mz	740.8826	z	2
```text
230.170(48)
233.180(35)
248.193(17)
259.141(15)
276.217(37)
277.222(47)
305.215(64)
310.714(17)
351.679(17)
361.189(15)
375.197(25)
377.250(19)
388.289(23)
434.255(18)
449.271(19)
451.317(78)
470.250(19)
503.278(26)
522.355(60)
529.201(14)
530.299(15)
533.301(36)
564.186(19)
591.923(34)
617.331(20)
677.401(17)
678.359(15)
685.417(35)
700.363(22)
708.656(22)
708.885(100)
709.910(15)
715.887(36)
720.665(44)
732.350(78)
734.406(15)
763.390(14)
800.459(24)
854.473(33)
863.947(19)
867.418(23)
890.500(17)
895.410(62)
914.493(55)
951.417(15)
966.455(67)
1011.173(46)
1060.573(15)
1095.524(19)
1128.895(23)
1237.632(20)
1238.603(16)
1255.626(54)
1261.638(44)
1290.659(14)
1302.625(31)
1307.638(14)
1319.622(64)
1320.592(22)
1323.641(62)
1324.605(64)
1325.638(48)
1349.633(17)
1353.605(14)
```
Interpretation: (+304.21)-M(+15.99)DNDYAK(+304.21) (0.85)
Modifications: a TMTpro tag on the N-terminus, oxidation on M1 and a TMTpro tag on K7; Bonds covered: 4 of 6; Order taken from the database: M1-D2, N3-D4
Annotation: y1 (451.32), y2 (522.36), y3 (685.42), y5 (914.49), b2-CH4SO (503.28), b5-CH4SO (895.41), precursor-CH4SO^2 (708.89), cleaved tag (305.22)

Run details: Taxonomy: Homo sapiens. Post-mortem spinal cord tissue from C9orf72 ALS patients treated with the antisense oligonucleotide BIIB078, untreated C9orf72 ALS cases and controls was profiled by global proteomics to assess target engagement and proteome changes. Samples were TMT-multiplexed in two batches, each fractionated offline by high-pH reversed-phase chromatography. Sample details: run type: fraction series; material: spinal cord tissue; extract: high-pH reversed-phase peptide fraction; fraction: 55. Digest: trypsin. Mass spectrometer Orbitrap Astral, fragmentation HCD.